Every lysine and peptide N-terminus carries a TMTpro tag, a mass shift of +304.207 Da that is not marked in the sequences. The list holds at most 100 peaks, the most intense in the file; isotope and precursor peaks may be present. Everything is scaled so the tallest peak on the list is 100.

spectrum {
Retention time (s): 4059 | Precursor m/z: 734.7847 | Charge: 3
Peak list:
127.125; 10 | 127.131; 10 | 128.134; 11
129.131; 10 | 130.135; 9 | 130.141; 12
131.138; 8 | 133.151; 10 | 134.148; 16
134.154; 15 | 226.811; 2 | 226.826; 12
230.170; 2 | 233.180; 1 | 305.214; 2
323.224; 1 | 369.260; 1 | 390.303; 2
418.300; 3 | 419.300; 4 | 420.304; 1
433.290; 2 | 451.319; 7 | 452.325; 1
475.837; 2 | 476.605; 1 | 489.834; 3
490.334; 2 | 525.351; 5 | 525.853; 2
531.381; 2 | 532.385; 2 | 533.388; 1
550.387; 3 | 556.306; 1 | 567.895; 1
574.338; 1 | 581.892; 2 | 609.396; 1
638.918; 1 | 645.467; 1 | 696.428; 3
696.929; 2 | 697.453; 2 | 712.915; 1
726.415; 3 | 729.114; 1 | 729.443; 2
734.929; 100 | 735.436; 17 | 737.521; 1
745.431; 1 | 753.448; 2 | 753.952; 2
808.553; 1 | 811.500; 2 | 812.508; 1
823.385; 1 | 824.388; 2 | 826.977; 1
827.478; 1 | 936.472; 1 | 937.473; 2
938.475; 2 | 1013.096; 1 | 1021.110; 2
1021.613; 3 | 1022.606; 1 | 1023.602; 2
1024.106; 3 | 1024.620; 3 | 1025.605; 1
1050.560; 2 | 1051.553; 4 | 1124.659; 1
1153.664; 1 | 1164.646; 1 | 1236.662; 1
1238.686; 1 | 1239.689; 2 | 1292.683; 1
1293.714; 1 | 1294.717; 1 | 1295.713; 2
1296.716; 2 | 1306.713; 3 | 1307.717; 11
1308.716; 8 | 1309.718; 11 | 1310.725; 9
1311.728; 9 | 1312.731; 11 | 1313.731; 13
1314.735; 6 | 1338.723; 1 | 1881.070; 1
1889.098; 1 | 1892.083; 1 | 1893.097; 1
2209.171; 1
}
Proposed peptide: KAGIALNDNFVK - 99%
Modifications: only the fixed ones
Elemental formula: C82[13C]21H171N19[15N]6O26
Mass error: -1.4 ppm
Backbone bonds with an ion: 11 of 11
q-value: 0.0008
Measured neutral mass: 2201.332 Da
Residues the ladder does not order: none
Interpreted peaks: 127.125 -> reporter, 127.131 -> reporter, 128.134 -> reporter, 129.131 -> reporter, 130.135 -> reporter, 130.141 -> reporter, 131.138 -> reporter, 133.151 -> reporter, 134.148 -> reporter, 134.154 -> reporter, 305.214 -> tag ion, 369.260 -> b1++, 433.290 -> b3++, 451.319 -> y1+, 452.325 -> y1+ 13C, 489.834 -> b4++, 490.334 -> b4++ 13C, 525.351 -> b5++, 525.853 -> b5++ 13C, 550.387 -> y2+, 581.892 -> b6++, 638.918 -> b7++, 696.428 -> b8++, 696.929 -> b8++ 13C, 697.453 -> y3+, 729.114 -> precursor-NH3+++, 729.443 -> precursor-NH3+++ 13C, 737.521 -> b1+, 753.448 -> b9++, 753.952 -> b9++ 13C, 808.553 -> b2+, 811.500 -> y4+, 812.508 -> y4+ 13C, 826.977 -> b10++, 827.478 -> b10++ 13C, 1153.664 -> y7+

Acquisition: Protein cleavage by trypsin. Which instrument? Orbitrap Fusion Lumos.